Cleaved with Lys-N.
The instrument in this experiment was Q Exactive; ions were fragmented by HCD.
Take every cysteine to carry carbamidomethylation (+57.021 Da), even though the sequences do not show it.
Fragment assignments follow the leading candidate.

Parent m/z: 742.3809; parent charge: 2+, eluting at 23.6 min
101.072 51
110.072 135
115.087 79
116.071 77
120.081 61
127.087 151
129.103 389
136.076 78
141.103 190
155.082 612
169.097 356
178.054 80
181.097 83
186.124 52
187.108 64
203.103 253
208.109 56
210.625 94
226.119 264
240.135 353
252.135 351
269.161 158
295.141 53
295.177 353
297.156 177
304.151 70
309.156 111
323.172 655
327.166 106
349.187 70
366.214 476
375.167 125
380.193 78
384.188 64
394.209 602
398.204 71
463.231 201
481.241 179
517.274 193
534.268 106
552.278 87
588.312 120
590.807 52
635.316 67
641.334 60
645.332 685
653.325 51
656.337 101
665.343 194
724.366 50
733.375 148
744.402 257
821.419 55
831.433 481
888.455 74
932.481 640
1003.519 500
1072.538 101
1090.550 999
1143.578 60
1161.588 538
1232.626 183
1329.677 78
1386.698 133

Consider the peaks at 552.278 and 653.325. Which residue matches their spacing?
The peaks are 101.047 apart, matching threonine (T) with residue mass 101.048.

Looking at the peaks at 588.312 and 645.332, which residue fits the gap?
Observed 57.020, residue mass 57.021, matched to glycine (G).

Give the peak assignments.
y2 203.103, y3 304.151, y5 517.274, y6 588.312, y7 645.332, y8 744.402, y9 831.433, y10 932.481, y11 1003.519, y12 1090.550, y13 1161.588, y14 1232.626, y15 1329.677, y15(2+) 665.343, y16 1386.698, b2 155.082, b3 252.135, b4 323.172, b5 394.209, b6 481.241, b7 552.278, b8 653.325, b14(2+) 590.807, b15(2+) 641.334, y12-H2O 1072.538, y13-H2O 1143.578, y15-H2O(2+) 656.337, b6-H2O 463.231, b7-H2O 534.268, b8-H2O 635.316, b10-H2O 821.419, a2 127.087, a4 295.177, a5 366.214, precursor-H2O(2+) 733.375, int. PA-CO 141.103, int. PA 169.097, int. SV 187.108, int. GPA 226.119, int. PAA 240.135, int. GPAA 297.156, int. PAAS 327.166, int. PAASA 398.204

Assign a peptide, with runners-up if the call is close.
PGPAASATSVGAGRTPS [0.99]